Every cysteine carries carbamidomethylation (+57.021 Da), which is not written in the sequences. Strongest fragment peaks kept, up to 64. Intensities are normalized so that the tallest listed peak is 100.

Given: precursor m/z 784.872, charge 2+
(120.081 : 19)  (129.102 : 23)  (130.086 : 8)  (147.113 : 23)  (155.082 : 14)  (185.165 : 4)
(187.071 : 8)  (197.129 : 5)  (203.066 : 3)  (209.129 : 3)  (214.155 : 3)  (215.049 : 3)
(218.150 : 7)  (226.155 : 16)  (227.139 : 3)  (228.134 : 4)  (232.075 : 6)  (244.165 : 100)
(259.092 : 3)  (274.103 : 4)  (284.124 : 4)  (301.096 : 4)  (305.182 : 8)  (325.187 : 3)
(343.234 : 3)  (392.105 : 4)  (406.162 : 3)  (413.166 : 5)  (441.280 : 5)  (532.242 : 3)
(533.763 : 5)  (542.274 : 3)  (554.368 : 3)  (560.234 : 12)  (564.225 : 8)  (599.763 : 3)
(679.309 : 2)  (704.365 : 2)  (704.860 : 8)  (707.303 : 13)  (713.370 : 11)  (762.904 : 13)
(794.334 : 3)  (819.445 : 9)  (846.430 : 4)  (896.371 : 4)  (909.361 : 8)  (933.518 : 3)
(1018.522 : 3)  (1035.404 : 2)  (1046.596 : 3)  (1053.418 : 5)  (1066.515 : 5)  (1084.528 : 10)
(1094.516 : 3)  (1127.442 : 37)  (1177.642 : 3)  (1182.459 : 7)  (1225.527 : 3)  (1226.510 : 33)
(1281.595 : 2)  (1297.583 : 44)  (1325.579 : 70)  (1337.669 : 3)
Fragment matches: 129.102: y1-H2O, 130.086: y1-NH3, 147.113: y1, 197.129: int(VP), 226.155: y2-H2O, 227.139: y2-NH3, 232.075: b2, 244.165: y2, 343.234: y3, 392.105: b3, 564.225: b9++, 933.518: y8, 1046.596: y9, 1127.442: b9, 1177.642: y10, 1226.510: b10, 1297.583: a11, 1325.579: b11, 1337.669: y11
Best candidate: ACCMLYRGDVVPK
ID confidence: 99%
Other possibilities: none close
Molecular formula: C66H109N19O19S3
Calculated monoisotopic mass: 1567.7309 Da
Explained intensity: 61%
Cleavages seen: 8 of 12
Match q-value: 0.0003
Observed mass: 1567.729 Da
Termini: one end was not made by the enzyme
Order taken from the database: A1-C2, Y6-D9

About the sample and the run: Origin (species): Trichoplusia ni. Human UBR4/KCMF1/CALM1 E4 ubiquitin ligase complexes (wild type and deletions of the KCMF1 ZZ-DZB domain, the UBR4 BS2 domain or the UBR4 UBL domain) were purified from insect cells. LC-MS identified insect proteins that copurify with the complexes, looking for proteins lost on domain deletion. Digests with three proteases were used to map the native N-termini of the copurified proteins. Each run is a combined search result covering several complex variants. Recorded for this sample: strain: High Five cells; material: purified recombinant human UBR4/KCMF1/CALM1 complex with copurified insect proteins; extract: HisTrap affinity and size-exclusion purification. The proteins had been digested by trypsin. Mass spectrometer Orbitrap Exploris 480, fragmentation HCD.